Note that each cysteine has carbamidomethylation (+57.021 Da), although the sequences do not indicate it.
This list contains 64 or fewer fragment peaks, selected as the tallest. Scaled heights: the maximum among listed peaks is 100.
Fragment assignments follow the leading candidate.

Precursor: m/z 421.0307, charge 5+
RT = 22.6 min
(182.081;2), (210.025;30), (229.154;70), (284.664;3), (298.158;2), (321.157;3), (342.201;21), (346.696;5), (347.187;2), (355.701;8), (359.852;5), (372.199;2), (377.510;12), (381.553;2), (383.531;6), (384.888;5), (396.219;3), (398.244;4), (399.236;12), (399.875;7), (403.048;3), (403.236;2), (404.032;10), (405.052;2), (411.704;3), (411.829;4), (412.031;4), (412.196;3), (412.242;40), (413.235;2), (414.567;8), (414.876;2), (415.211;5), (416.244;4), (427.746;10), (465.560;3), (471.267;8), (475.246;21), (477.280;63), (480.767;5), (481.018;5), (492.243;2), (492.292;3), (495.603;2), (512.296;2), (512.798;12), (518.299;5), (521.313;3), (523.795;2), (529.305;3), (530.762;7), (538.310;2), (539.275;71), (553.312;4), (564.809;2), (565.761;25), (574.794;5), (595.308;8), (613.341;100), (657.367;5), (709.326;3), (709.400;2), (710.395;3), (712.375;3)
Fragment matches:
y1 182.081
y8++ 475.246
y9++ 539.275
y9+++ 359.852
y10++ 574.794
y10+++ 383.531
b8++ 427.746
b9++ 477.280
b10++ 512.798
b10+++ 342.201
b11+++ 384.888
y9-NH3++ 530.762
Match: GGRNIKVEVAQARAPRESY
Chance of being right: 90%
Mods: none
Calculated monoisotopic mass: 2100.1188 Da
Bonds covered: 5 of 18
Observed mass: 2100.117 Da
Order not fixed by the main ion series: G1-E8, A12-S18

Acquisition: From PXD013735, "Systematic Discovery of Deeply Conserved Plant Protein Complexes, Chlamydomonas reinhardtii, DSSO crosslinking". The sample analysed here came from Chlamydomonas reinhardtii. Digestion protease: chymotrypsin. Measured on Orbitrap Fusion Lumos (CID).